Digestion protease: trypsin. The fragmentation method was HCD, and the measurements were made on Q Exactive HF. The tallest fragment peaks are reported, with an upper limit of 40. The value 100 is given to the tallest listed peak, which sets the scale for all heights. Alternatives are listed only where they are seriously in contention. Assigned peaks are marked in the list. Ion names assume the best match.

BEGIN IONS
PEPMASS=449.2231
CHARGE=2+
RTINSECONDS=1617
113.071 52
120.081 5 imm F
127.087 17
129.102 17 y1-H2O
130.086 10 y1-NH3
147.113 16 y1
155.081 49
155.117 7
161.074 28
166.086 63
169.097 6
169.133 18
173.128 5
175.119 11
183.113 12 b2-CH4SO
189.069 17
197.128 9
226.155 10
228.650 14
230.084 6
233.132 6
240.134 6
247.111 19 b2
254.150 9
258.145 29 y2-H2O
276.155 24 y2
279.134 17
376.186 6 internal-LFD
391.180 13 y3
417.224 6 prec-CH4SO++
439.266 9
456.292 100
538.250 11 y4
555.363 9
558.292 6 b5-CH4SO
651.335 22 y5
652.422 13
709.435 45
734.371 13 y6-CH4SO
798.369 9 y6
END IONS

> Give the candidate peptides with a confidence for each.
VM(+15.99)LFDEK (secure, 99%)